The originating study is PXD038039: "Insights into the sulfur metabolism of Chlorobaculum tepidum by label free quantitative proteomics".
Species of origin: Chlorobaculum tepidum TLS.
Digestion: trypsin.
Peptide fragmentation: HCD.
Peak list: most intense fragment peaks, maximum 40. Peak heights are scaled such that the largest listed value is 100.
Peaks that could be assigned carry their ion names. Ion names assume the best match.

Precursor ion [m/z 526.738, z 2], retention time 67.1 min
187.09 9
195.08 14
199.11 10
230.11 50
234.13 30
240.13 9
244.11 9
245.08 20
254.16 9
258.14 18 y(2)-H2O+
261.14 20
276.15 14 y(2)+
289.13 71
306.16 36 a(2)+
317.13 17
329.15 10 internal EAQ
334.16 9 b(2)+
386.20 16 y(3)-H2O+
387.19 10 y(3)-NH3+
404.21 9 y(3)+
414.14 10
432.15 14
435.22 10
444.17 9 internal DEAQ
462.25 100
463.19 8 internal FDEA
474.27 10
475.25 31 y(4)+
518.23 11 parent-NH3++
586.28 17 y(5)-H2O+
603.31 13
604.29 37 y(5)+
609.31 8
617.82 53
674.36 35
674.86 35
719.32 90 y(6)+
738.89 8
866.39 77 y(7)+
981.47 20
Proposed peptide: WFDEAQEK
Chance of being right: 0.99
Formula: C48H65N11O16 | Backbone bonds with an ion: 6 of 7 | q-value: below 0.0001 | From protein: FAD-dependent thymidylate synthase (thyX, Q8KC72) | Residues the ladder does not order: E7-K8